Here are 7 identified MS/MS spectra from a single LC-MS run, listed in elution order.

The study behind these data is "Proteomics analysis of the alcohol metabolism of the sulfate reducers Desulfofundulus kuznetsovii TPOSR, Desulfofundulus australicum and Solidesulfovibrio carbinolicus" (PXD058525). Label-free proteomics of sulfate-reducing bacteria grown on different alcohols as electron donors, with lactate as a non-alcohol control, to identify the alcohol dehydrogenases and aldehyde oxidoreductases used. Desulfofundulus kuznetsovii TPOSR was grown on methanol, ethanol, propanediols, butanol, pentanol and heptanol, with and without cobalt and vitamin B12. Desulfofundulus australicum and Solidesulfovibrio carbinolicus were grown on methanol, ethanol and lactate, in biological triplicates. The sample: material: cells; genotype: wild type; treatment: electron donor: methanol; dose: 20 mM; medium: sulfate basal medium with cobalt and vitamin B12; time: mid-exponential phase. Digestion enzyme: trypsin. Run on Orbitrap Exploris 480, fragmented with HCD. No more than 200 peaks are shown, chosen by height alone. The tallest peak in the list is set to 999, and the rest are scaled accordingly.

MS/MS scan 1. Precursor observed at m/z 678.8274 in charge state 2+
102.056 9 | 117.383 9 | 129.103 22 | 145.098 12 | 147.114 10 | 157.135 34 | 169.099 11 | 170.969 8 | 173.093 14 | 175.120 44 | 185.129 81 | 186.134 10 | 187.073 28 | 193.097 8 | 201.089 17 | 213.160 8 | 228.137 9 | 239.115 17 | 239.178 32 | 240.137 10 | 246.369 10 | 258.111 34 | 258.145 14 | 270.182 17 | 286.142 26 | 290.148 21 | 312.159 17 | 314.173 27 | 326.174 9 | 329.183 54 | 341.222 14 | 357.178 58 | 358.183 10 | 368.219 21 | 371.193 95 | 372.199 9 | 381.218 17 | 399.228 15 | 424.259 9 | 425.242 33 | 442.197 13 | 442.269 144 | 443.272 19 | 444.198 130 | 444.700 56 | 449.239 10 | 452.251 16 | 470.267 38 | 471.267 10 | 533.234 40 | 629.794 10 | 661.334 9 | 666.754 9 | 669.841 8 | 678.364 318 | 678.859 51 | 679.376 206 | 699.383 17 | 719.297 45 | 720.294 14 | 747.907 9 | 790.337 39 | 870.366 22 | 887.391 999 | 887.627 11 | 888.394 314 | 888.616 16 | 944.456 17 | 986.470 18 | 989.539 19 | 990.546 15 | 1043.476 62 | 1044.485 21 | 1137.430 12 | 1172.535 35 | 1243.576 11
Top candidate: LAEGVPAGEGGEDR [99%]
Modifications: none
Monoisotopic mass: 1355.6317 Da
Mass error: +6.3 ppm
Explained peaks: 102.056 -> imm. E; 157.135 -> a2; 169.099 -> int(PA); 173.093 -> int(AE-CO); 175.120 -> y1; 185.129 -> b2; 186.134 -> b2+i; 187.073 -> int(EG); 201.089 -> int(AE); 258.111 -> int(AEG); 286.142 -> int(EGV); 290.148 -> y2; 314.173 -> b3; 357.178 -> int(AEGV); 358.183 -> int(AEGV)+i; 371.193 -> b4; 372.199 -> b4+i; 442.269 -> a5; 443.272 -> a5+i; 444.198 -> y9^2; 444.700 -> y9^2+i; 452.251 -> b5-H2O; 470.267 -> b5; 471.267 -> b5+i; 533.234 -> y5; 719.297 -> y7; 790.337 -> y8; 870.366 -> y9-NH3; 887.391 -> y9; 888.394 -> y9+i; 986.470 -> y10; 1043.476 -> y11; 1044.485 -> y11+i; 1172.535 -> y12; 1243.576 -> y13

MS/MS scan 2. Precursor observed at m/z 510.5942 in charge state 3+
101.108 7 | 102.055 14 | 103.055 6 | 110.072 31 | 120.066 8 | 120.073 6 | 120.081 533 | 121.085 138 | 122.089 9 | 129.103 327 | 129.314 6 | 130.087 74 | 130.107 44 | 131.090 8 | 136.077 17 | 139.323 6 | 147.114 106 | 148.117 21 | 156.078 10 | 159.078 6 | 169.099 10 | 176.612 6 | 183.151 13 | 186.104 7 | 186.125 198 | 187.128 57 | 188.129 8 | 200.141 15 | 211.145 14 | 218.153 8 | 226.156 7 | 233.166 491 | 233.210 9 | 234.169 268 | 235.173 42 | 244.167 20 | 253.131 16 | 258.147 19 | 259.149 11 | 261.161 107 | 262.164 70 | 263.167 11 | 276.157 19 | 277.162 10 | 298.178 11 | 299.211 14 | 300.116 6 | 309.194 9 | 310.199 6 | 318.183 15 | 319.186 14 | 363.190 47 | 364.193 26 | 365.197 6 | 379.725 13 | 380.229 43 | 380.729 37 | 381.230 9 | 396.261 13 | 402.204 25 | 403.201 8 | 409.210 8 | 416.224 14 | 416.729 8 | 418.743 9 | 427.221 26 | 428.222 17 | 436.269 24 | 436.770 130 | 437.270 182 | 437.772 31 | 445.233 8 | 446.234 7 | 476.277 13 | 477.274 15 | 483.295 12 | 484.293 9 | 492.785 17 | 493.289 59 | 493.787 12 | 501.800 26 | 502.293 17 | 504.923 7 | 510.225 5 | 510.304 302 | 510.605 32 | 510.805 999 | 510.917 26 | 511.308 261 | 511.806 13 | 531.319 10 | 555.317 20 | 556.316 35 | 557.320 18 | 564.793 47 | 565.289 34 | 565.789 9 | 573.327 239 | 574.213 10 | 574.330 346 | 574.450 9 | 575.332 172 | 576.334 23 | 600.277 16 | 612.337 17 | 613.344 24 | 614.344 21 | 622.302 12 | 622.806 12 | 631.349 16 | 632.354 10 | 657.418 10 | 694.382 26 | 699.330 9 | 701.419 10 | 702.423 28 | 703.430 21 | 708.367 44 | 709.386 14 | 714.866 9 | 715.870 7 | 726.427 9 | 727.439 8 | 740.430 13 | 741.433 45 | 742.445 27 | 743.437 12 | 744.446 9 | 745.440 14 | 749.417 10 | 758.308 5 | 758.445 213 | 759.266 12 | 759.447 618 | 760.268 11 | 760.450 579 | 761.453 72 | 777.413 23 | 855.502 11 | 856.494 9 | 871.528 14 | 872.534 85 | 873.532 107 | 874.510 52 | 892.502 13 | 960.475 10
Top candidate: TGKDPAEHYAELAK [90%]
Modifications: none
Monoisotopic mass: 1528.7522 Da
Mass error: +5.6 ppm
Explained peaks: 101.108 -> imm. K; 102.055 -> imm. E; 110.072 -> imm. H; 129.103 -> y1-H2O; 130.087 -> y1-NH3; 130.107 -> y1-H2O+i; 131.090 -> y1-NH3+i; 136.077 -> imm. Y; 147.114 -> y1; 148.117 -> y1+i; 159.078 -> b2; 200.141 -> y2-H2O; 218.153 -> y2; 402.204 -> b4; 416.224 -> y7^2; 416.729 -> y7^2+i; 504.923 -> p-NH3^3; 531.319 -> y5; 564.793 -> y10^2; 600.277 -> b11^2; 622.302 -> y11^2; 622.806 -> y11^2+i; 694.382 -> y6; 699.330 -> b7; 714.866 -> y13^2; 960.475 -> y8
Likely also present: FLGKPLSEK [z=2] - 261.161 -> b2; 276.157 -> y2; 318.183 -> b3; 363.190 -> y3; 476.277 -> y4; 573.327 -> y5; 758.445 -> y7; 871.528 -> y8

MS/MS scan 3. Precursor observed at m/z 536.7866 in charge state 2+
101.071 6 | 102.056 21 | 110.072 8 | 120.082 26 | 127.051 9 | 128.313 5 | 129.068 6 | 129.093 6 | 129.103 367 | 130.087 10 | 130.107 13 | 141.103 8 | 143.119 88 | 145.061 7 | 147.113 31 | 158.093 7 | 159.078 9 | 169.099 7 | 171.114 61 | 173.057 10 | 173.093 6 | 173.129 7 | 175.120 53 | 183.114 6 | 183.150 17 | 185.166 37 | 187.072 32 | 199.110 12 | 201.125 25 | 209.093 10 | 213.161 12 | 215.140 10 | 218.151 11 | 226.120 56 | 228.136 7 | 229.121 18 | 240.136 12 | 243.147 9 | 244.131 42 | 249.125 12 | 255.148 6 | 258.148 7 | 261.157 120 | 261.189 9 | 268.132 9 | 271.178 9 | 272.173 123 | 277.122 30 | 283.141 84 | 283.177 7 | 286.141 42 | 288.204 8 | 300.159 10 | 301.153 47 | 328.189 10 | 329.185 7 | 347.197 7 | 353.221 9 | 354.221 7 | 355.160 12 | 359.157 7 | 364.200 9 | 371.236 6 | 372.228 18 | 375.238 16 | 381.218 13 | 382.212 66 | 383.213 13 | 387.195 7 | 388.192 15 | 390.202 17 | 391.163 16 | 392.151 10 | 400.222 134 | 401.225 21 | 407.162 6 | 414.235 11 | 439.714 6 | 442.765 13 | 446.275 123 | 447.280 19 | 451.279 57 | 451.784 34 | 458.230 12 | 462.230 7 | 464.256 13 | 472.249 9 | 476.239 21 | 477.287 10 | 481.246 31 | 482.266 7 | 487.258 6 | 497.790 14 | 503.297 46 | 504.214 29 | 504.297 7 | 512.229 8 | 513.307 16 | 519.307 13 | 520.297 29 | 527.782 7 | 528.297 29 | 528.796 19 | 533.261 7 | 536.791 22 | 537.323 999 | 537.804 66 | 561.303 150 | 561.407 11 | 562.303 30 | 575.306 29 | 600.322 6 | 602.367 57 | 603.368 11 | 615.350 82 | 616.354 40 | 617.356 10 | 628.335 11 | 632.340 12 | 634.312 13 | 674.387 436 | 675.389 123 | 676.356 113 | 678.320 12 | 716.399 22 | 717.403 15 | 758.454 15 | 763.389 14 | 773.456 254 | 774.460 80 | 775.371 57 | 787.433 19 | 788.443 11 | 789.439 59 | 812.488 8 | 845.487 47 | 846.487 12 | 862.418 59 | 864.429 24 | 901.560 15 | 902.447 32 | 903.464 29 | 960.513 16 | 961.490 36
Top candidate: GLDATPETIR [90%]
Modifications: none
Monoisotopic mass: 1071.5560 Da
Mass error: +2.4 ppm
Explained peaks: 102.056 -> imm. E; 143.119 -> a2; 158.093 -> y1-NH3; 171.114 -> b2; 175.120 -> y1; 258.148 -> a3; 268.132 -> b3-H2O; 271.178 -> y2-NH3; 286.141 -> b3; 288.204 -> y2; 372.228 -> y3-NH3; 458.230 -> b5; 527.782 -> p-H2O^2; 536.791 -> p^2; 615.350 -> y5; 616.354 -> y5+i; 617.356 -> y5+2i; 716.399 -> y6; 717.403 -> y6+i; 787.433 -> y7; 788.443 -> y7+i

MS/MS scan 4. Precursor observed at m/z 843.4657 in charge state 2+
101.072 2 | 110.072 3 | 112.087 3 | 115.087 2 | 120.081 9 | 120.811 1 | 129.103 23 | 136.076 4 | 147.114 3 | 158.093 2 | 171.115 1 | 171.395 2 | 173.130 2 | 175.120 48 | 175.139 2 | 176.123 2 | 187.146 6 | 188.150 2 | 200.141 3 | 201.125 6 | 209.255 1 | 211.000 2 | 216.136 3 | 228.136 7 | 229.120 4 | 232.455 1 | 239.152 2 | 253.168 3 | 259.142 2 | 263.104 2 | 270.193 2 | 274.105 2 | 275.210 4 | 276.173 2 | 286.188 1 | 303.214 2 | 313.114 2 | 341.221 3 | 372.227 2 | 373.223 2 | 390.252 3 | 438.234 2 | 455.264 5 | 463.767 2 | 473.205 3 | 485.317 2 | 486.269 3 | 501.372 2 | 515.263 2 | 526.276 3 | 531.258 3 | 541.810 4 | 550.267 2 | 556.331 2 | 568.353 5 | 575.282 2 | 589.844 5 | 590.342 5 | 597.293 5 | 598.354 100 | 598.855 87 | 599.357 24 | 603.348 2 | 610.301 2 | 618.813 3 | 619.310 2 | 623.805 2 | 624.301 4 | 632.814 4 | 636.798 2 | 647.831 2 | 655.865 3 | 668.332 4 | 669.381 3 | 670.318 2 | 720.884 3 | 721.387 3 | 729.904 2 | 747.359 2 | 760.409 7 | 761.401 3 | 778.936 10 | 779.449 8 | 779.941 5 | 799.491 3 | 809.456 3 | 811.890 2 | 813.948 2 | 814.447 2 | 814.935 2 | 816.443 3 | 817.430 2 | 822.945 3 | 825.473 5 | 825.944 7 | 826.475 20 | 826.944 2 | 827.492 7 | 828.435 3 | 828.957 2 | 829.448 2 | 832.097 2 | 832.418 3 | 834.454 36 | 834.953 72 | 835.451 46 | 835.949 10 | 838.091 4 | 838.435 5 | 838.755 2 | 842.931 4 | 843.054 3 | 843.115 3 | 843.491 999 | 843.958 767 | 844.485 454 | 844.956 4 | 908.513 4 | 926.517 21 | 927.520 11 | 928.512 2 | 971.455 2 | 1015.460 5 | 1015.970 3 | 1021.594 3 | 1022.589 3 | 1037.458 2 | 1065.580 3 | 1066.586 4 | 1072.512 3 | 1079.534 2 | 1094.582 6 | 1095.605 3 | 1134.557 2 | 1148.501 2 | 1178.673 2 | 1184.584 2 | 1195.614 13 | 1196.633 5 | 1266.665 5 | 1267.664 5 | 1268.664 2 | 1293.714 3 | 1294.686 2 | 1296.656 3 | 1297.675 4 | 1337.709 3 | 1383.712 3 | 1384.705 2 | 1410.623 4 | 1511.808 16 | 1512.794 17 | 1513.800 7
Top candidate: EVFDLRPYYISKR [90%]
Modifications: none
Monoisotopic mass: 1684.8937 Da
Mass error: +13.7 ppm
Explained peaks: 112.087 -> imm. R-NH3; 120.081 -> imm. F; 136.076 -> imm. Y; 158.093 -> y1-NH3; 175.120 -> y1; 176.123 -> y1+i; 201.125 -> a2; 216.136 -> int(SK); 229.120 -> b2; 263.104 -> int(FD); 270.193 -> int(LR); 286.188 -> y2-NH3; 303.214 -> y2; 373.223 -> y3-NH3; 390.252 -> y3; 463.767 -> y7^2; 473.205 -> b4-H2O; 485.317 -> y4-H2O; 541.810 -> y8^2; 589.844 -> y9-NH3^2; 590.342 -> y9-NH3^2+i; 598.354 -> y9^2; 598.855 -> y9^2+i; 599.357 -> y9^2+2i; 655.865 -> y10^2; 720.884 -> y11-NH3^2; 721.387 -> y11-NH3^2+i; 760.409 -> b6; 778.936 -> y12^2; 829.448 -> y6; 834.454 -> p-H2O^2; 834.953 -> p-NH3^2; 835.451 -> p-NH3^2+i; 835.949 -> p-NH3^2+2i; 908.513 -> y7-H2O; 926.517 -> y7; 927.520 -> y7+i; 1065.580 -> y8-NH3; 1066.586 -> y8-NH3+i; 1178.673 -> y9-NH3; 1293.714 -> y10-NH3; 1296.656 -> b10; 1383.712 -> b11; 1384.705 -> b11+i; 1511.808 -> b12

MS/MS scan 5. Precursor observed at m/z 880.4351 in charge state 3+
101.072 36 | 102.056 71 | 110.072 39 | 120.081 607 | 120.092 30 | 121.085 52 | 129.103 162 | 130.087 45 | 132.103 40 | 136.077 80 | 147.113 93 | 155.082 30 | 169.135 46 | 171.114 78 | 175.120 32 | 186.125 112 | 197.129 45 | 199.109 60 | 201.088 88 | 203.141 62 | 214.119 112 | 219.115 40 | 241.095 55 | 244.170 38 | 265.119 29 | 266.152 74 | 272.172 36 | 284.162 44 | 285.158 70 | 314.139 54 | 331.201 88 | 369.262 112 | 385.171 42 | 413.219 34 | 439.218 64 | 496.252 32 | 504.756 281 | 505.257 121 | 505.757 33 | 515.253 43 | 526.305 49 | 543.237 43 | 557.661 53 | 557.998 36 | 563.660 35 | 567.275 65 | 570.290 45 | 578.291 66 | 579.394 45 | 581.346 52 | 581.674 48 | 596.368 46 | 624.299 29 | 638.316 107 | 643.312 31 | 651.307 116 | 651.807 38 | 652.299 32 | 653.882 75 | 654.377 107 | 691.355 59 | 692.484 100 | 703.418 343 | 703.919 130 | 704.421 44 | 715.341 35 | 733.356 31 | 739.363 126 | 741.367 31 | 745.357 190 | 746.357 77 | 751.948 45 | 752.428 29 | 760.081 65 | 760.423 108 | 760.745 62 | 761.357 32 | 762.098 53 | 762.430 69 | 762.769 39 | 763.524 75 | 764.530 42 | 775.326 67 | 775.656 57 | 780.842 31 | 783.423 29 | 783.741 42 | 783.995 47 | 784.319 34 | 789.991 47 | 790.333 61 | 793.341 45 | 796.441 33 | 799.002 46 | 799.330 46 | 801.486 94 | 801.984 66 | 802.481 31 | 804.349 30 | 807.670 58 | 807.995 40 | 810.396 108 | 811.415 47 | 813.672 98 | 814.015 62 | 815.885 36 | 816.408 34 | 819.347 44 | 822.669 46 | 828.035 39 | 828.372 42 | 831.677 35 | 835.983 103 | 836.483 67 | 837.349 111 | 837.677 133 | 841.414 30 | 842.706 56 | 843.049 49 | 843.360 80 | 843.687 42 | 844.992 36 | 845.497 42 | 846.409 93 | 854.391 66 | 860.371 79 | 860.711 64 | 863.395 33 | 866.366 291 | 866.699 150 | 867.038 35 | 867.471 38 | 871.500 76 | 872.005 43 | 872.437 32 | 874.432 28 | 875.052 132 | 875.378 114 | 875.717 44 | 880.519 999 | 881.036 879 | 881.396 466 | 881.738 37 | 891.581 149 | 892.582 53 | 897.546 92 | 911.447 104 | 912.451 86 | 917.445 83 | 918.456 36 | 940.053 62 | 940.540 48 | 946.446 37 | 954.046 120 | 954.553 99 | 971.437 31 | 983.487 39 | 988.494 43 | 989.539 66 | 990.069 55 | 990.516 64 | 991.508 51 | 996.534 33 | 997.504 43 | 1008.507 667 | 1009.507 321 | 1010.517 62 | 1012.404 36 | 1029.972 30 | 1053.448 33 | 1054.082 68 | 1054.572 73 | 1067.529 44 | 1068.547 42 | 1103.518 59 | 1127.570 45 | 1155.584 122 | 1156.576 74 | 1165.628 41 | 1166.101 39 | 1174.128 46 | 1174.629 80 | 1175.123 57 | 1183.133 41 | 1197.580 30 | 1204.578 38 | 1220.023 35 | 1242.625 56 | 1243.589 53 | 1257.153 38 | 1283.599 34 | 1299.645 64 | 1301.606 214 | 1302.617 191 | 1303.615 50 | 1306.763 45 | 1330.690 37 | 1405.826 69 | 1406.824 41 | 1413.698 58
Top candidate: NVAAGIQAAAEAEAAPTDAATPAMDPSK [90%]
Modifications: none
Monoisotopic mass: 2638.2545 Da
Mass error: +11.0 ppm
Explained peaks: 101.072 -> imm. Q; 102.056 -> imm. E; 129.103 -> y1-H2O; 130.087 -> y1-NH3; 147.113 -> y1; 186.125 -> a2; 214.119 -> b2; 285.158 -> b3; 331.201 -> y3; 413.219 -> b5; 526.305 -> b6; 651.307 -> y13^2; 651.807 -> y13^2+i; 745.357 -> y7; 746.357 -> y7+i; 796.441 -> b9; 846.409 -> y8; 867.471 -> b10; 874.432 -> p-H2O^3; 917.445 -> y9; 918.456 -> y9+i; 988.494 -> y10; 996.534 -> b11; 1103.518 -> y11; 1204.578 -> y12; 1283.599 -> y13-H2O; 1301.606 -> y13; 1302.617 -> y13+i; 1303.615 -> y13+2i

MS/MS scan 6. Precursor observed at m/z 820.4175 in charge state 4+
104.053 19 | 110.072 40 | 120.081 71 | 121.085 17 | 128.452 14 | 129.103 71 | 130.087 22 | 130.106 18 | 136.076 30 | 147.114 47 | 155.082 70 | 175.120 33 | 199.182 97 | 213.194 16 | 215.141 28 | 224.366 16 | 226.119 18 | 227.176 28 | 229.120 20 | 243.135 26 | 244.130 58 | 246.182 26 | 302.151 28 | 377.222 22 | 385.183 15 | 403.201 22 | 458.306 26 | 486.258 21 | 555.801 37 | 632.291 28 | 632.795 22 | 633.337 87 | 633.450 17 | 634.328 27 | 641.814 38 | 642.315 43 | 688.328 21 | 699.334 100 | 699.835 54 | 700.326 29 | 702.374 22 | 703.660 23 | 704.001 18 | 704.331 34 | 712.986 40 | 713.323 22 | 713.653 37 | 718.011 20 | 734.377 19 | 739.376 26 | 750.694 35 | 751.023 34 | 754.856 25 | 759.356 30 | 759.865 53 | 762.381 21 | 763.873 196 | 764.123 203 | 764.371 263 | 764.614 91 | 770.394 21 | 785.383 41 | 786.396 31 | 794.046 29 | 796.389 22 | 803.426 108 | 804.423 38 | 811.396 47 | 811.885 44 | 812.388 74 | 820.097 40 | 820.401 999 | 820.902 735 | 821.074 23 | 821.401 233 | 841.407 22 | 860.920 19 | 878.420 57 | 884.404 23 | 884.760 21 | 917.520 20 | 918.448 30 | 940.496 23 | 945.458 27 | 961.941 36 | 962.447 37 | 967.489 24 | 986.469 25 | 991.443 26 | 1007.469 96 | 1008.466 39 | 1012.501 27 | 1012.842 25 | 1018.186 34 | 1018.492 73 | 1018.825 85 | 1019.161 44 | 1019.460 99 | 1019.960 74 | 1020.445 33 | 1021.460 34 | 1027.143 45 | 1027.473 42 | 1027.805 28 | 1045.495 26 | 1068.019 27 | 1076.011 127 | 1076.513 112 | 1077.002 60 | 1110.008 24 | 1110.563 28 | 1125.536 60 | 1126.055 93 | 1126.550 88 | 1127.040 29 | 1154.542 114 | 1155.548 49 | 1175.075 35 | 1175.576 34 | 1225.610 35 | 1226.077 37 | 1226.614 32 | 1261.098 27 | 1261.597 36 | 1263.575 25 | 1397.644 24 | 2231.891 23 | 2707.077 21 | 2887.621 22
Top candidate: LLPGFTEATVVLDSDEHTQDGHITEDLAVR [99%]
Modifications: none
Monoisotopic mass: 3277.6103 Da
Mass error: +9.3 ppm
Explained peaks: 110.072 -> imm. H; 120.081 -> imm. F; 121.085 -> imm. F+i; 175.120 -> y1; 199.182 -> a2; 227.176 -> b2; 302.151 -> int(PGF); 403.201 -> int(PGFT); 458.306 -> y4; 555.801 -> y10^2; 702.374 -> y6; 750.694 -> y20^3; 751.023 -> y20^3+i; 763.873 -> y28^4; 764.123 -> y28^4+i; 764.371 -> y28^4+2i; 796.389 -> y14^2; 803.426 -> y7; 804.423 -> y7+i; 860.920 -> y15^2; 918.448 -> y16^2; 961.941 -> y17^2; 962.447 -> y17^2+i; 1018.492 -> b19-H2O^2; 1019.460 -> y18^2; 1019.960 -> y18^2+i; 1076.011 -> y19^2; 1076.513 -> y19^2+i; 1125.536 -> y20^2; 1175.075 -> y21^2; 1175.576 -> y21^2+i; 1225.610 -> y11; 1226.614 -> y11+i; 1261.098 -> y23^2; 1261.597 -> y23^2+i

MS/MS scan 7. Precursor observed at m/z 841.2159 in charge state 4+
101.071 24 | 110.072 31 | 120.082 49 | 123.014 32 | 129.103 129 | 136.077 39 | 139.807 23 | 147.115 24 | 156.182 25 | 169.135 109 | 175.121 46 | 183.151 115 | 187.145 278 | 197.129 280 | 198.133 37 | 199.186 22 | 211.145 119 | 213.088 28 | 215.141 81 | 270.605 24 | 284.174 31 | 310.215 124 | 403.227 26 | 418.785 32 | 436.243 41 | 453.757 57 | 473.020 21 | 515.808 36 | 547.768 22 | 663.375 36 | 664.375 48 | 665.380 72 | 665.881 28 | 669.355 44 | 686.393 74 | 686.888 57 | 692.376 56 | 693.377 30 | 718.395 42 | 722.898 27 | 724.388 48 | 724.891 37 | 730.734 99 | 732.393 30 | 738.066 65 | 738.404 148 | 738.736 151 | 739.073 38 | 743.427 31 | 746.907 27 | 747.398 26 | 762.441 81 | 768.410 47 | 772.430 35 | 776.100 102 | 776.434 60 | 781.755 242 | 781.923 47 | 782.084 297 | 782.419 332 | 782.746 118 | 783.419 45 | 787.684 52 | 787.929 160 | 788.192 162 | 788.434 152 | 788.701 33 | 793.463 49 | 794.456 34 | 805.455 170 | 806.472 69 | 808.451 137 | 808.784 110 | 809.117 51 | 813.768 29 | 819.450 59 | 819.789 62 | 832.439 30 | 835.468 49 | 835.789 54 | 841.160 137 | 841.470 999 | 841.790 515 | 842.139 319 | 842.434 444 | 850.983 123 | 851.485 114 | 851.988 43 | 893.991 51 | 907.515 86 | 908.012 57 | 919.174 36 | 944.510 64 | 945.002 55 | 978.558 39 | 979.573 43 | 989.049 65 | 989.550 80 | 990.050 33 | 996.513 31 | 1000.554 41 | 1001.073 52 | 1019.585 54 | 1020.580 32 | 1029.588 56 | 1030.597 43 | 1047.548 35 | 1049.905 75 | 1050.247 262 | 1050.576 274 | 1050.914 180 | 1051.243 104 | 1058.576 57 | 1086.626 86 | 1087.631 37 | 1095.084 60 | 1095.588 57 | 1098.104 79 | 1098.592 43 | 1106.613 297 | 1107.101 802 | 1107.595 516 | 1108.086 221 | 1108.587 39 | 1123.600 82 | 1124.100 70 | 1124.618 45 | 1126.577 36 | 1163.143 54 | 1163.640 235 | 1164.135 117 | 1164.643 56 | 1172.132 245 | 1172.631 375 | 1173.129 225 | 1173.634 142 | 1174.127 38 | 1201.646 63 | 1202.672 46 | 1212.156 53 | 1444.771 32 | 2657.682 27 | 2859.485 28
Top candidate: TIPKESLHLPGPDYLDTIFTATDRPVPVIR [90%]
Modifications: none
Monoisotopic mass: 3360.8082 Da
Mass error: +7.8 ppm
Explained peaks: 110.072 -> imm. H; 120.082 -> imm. F; 136.077 -> imm. Y; 175.121 -> y1; 187.145 -> a2; 197.129 -> b2-H2O; 198.133 -> b2-H2O+i; 215.141 -> b2; 418.785 -> y7^2; 453.757 -> b8^2; 686.393 -> y12^2; 686.888 -> y12^2+i; 692.376 -> int(PKESLH); 693.377 -> int(PKESLH)+i; 781.755 -> y21^3; 782.084 -> y21^3+i; 782.419 -> y21^3+2i; 782.746 -> y21^3+3i; 787.684 -> y28^4; 787.929 -> y28^4+i; 793.463 -> y14^2; 819.450 -> y22^3; 819.789 -> y22^3+i; 850.983 -> y15^2; 851.485 -> y15^2+i; 851.988 -> y15^2+2i; 907.515 -> y16^2; 908.012 -> y16^2+i; 989.049 -> y17^2; 989.550 -> y17^2+i; 990.050 -> y17^2+2i; 1019.585 -> b9; 1020.580 -> b9+i; 1049.905 -> y28^3; 1050.247 -> y28^3+i; 1050.576 -> y28^3+2i; 1050.914 -> y28^3+3i; 1095.084 -> y19^2; 1095.588 -> y19^2+i; 1123.600 -> y20^2; 1124.100 -> y20^2+i; 1163.143 -> y21-H2O^2; 1172.132 -> y21^2; 1172.631 -> y21^2+i; 1173.129 -> y21^2+2i; 1173.634 -> y21^2+3i
Likely also present: VPLPDITELVDKDGPAVVNISTTK [z=3] - 147.115 -> y1; 310.215 -> b3; 436.243 -> y4; 663.375 -> y6; 762.441 -> y7; 978.558 -> b9; 1086.626 -> y11; 1201.646 -> y12; 1444.771 -> y14